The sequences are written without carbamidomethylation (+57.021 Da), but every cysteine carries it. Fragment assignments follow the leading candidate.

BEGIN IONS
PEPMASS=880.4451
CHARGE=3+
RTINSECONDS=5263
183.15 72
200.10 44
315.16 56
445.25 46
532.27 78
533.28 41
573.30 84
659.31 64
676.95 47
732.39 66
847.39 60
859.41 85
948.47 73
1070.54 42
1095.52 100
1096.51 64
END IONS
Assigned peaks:
- y5, 532.27
- y7 +SI, 732.39
- y9 +TD, 948.47
- y10 +F, 1095.52
- b8, 859.41
- y3-NH3, 315.16
- int AQ, 200.10
- int PIYAQ, 573.30
Best hit: TVSQDTNIPIYAQIFTDSIAEQGK
Est. probability: 60%
Competing matches: none
Neutral mass: 2638.313 Da

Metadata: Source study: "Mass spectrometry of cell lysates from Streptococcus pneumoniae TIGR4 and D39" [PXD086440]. The study's record names Streptococcus pneumoniae TIGR4 and Streptococcus pneumoniae D39. The protease used was trypsin. These spectra were measured on Q Exactive HF.